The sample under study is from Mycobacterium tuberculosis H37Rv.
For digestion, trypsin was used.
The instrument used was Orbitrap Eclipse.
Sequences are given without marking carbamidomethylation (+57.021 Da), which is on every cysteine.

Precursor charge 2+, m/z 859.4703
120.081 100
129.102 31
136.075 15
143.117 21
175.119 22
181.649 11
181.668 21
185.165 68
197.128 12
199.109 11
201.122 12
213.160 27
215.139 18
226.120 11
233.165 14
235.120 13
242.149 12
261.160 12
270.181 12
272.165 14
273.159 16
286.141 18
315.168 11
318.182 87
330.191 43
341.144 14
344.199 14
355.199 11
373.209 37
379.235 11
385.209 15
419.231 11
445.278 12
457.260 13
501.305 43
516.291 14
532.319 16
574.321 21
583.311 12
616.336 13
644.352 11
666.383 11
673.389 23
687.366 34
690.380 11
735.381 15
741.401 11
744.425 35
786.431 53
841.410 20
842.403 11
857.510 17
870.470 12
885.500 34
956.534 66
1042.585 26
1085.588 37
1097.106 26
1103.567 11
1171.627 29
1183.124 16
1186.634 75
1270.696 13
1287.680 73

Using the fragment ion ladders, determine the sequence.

The 2+ precursor at m/z 859.4703 corresponds to a neutral mass of 1716.926 Da.

From the C-terminus, the y series, with water plus one proton (19.018) as its origin:
y(n) 373.209: +354.191 = a gap (residues unknown)
y(n) 501.305: +128.096 = K
y(n) 616.336: +115.031 = D
y(n) 687.366: +71.030 = A
y(n) 786.431: +99.065 = V
y(n) 885.500: +99.069 = V
y(n) 956.534: +71.034 = A
y(n) 1085.588: +129.054 = E
y(n) 1186.634: +101.046 = T
y(n) 1287.680: +101.046 = T
Subtracting the last y ion from MH+: 430.25 = a gap (residues unknown)

b ions read from the N-terminal end; the starting point is a proton (1.007):
b(n) 318.182: +317.175 = a gap (residues unknown)
b(n) 532.319: +214.137 = maybe L/I + T; order not shown

Given the precursor mass, the b ion at 318.182 and the y ion at 1287.680 break bonds that are 113.08 apart: L/I

Result: [317.175]LTTEAVVADK[354.191], incomplete where a mass is shown. Mass does not tell L from I, so L stands for either.

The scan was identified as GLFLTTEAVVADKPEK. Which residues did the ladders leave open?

317.175: GLF, 317.174 by calculation
354.191: PEK, 354.190 by calculation
Total: 1716.930 Da calculated, 1716.926 Da from the precursor.

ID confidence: 99%
Peaks accounted for: y3 = 373.209, y4 = 501.305, y5 = 616.336, y6 = 687.366, y7 = 786.431, y8 = 885.500, y9 = 956.534, y10 = 1085.588, y11 = 1186.634, y12 = 1287.680, y12^2 = 644.352, b3 = 318.182, b5 = 532.319, y1-H2O = 129.102, y3-H2O = 355.199, a2 = 143.117, int(LT-H2O) = 197.128, int(LT) = 215.139, int(LF-CO) = 233.165, int(LF) = 261.160, int(AVV) = 270.181, int(VAD) = 286.141, int(ADK) = 315.168, int(VVAD) = 385.209, immonium F = 120.081